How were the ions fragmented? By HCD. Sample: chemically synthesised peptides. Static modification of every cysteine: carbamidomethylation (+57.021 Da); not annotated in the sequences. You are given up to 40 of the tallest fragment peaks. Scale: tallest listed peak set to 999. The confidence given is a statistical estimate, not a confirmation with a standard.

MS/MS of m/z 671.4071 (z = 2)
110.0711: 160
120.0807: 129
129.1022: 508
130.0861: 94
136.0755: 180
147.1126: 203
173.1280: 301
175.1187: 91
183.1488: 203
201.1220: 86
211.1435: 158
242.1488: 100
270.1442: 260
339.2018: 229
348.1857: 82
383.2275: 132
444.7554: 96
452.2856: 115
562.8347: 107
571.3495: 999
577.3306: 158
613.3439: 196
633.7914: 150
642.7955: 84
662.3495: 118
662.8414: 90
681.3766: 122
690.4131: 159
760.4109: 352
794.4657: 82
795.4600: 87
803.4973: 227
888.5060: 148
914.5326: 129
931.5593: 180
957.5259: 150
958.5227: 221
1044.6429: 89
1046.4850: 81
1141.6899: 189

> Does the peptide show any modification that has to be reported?
Modifications to report: none.

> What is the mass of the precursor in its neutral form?
The value is 1340.800 Da, the product of (m/z − 1.00728) and 2.

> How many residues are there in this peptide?
Residue count: 12.

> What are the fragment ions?
571.3495 y10++ | 129.1022 y1-H2O | 173.1280 a2 | 339.2018 int. PLQ | 803.4973 y7 | 183.1488 int. LP-CO | 147.1126 y1 | 1141.6899 y10 | 931.5593 y8 | 690.4131 y6 | 577.3306 y5 | 211.1435 int. LP | 914.5326 y8-NH3 | 452.2856 int. LPLQ | 562.8347 y10-NH3++ | 242.1488 int. LQ | 130.0861 y1-NH3 | 1044.6429 y9 | 201.1220 b2 | 348.1857 y3

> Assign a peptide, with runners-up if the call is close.
SLPLQLITKNSK (0.99)

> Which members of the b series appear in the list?
b2.